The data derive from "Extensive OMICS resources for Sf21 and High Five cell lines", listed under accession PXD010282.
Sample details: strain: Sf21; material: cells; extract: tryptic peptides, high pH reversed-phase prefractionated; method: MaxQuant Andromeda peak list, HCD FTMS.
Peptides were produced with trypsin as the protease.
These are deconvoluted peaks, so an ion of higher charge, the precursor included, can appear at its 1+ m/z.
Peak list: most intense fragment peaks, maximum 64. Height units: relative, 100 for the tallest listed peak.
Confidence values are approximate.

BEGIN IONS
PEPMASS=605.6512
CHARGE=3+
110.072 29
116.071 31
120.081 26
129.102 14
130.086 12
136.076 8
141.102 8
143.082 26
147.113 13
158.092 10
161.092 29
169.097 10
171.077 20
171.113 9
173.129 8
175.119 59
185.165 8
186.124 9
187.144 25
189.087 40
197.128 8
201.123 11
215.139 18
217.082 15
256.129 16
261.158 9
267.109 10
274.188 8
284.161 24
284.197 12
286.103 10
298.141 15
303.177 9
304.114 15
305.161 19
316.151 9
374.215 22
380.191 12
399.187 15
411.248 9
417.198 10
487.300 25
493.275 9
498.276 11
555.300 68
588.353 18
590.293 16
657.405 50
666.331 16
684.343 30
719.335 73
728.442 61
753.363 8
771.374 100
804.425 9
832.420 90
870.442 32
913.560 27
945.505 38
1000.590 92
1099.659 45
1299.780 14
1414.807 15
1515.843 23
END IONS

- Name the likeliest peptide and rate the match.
    (-17.03)-QEVIHELIVSEGSHVR 0.99

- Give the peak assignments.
  110.072 → H immonium
158.092 → y1-NH3
175.119 → y1
274.188 → y2
298.141 → int VSE-H2O
316.151 → int VSE
380.191 → int IHE
411.248 → y3
493.275 → int IHEL
498.276 → y4
555.300 → y5
590.293 → b5
666.331 → y6-H2O
684.343 → y6
719.335 → b6
753.363 → y7-H2O
771.374 → y7
804.425 → a7
832.420 → b7
870.442 → y8
945.505 → b8